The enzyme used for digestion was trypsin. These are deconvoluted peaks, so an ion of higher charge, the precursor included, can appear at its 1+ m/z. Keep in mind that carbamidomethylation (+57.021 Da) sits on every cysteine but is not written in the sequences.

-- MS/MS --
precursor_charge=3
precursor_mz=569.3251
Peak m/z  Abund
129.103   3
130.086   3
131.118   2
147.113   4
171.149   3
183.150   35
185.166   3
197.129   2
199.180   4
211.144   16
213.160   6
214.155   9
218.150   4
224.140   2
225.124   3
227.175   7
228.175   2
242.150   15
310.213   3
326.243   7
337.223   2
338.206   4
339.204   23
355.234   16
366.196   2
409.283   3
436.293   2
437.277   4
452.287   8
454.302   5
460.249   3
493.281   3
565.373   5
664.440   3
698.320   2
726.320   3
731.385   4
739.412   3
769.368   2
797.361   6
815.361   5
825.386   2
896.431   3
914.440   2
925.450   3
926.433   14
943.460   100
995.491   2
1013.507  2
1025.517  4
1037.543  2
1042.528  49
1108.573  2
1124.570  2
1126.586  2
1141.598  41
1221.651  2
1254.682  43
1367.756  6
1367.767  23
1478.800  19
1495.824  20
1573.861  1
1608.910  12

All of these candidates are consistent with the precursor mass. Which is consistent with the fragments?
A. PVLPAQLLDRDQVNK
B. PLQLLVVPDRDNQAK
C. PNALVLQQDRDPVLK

B
Matching b and y ions: 4 for A, 17 for B and 2 for C.

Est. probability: 0.99
Interpreted peaks:
129.103  y1-H2O
130.086  y1-NH3
147.113  y1
183.150  a2
185.166  LV-CO internal
197.129  VP internal
199.180  LL-CO internal
211.144  b2
213.160  LV internal
214.155  LQ-CO internal
218.150  y2
227.175  LL internal
242.150  LQ internal
326.243  LLV internal
339.204  b3
355.234  LQL internal
366.196  y6^2
409.283  LVVP internal
452.287  b4
454.302  QLLV internal
460.249  y4
565.373  b5
664.440  b6
726.320  PDRDNQ internal
731.385  y6
739.412  y13-H2O^2
925.450  y8-H2O
926.433  y8-NH3
943.460  y8
1042.528  y9
1124.570  y10-NH3
1141.598  y10
1254.682  y11
1367.767  y12
1478.800  y13-NH3
1495.824  y13
1608.910  y14